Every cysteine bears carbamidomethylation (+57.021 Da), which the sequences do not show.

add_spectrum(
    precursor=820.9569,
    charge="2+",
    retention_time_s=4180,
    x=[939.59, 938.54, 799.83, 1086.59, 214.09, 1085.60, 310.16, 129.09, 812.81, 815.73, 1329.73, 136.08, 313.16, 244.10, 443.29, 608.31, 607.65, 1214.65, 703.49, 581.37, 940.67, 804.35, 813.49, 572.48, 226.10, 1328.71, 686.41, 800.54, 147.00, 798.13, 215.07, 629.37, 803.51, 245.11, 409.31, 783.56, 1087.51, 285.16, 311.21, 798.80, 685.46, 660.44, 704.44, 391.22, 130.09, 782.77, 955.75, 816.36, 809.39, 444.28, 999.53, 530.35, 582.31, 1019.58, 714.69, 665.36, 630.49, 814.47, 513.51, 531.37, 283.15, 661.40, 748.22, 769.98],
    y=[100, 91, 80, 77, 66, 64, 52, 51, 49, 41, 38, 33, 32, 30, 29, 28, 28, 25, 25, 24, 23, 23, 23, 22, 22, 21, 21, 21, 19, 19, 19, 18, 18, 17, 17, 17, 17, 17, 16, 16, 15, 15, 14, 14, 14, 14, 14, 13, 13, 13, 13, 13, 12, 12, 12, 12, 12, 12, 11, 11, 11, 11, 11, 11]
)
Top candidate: [Carbamyl]-GLVDKFPLFTAVYK
Posterior probability: 80%
Precursor neutral mass: 1639.899 Da
Peak annotations:
ion	m/z
y(8)	938.54
b(2)	214.09
y(9)	1085.60
y(2)	310.16
y(1)-H2O	129.09
precursor-NH3^2	812.81
imm. Y	136.08
b(3)	313.16
b(11)-H2O	1214.65
b(6)	703.49
y(5)	581.37
y(11)	1328.71
b(6)-NH3	686.41
b(7)	800.54
y(1)	147.00
y(3)	409.31
a(3)	285.16
b(6)-H2O	685.46
b(6)+i	704.44
y(3)-H2O	391.22
y(12)^2	714.69

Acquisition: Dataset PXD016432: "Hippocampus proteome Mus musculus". Source organism: Mus musculus. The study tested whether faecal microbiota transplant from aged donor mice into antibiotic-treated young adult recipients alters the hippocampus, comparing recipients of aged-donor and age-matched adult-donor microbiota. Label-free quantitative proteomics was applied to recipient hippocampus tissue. Cleaved with trypsin. MS instrument: Orbitrap Fusion ETD | fragmentation: HCD. Low-resolution MS/MS; allow 0.5 m/z on fragment masses.